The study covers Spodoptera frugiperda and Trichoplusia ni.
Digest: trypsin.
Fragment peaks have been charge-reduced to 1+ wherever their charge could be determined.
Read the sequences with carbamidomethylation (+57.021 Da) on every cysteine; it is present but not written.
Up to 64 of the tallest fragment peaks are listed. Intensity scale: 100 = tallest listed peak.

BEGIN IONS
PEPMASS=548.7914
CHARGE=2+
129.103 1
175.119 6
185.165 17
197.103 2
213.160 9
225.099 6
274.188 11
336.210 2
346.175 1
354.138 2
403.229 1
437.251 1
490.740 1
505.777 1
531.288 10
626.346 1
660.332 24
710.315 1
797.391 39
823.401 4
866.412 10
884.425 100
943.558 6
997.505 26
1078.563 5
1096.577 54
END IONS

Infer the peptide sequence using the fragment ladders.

A precursor at m/z 548.7914 with charge 2+ means a neutral mass of 1095.568 Da.

The y-ion series, read from the C-terminus, with a start of 19.018 (water plus a proton):
y1 175.119: +156.101 = R
y2 274.188: +99.069 = V
y3 403.229: +129.041 = E
y4 531.288: +128.059 = Q
y5 660.332: +129.044 = E
y6 797.391: +137.059 = H
y7 884.425: +87.034 = S
y8 997.505: +113.080 = L/I
From the final y ion to the full peptide (MH+): 99.07 = V

From the N-terminus, the b series, with one proton (1.007) as its origin:
b2 213.160: +212.153 = a mass that would fit L/I + V
b4 437.251: +224.091 = a mass that would fit H + S
b? 823.401: +386.150 = an unread stretch
End of the b ladder to MH+ - H2O: 255.16 = a mass that would fit R + V

The peptide matched here is VLSHEQEVR; its mass is calculated as 1095.567 Da. Telling L from I takes more than these masses.

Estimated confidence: 99%
Fragment annotation: y1 = 175.119, a2 = 185.165, internal SH-CO = 197.103, b2 = 213.160, internal SH = 225.099, y2 = 274.188, internal SHE = 354.138, y3 = 403.229, b4 = 437.251, y8-NH3++ = 490.740, y4 = 531.288, y5 = 660.332, y6 = 797.391, b7 = 823.401, y7-H2O = 866.412, y7 = 884.425, y8 = 997.505, precursor = 1096.577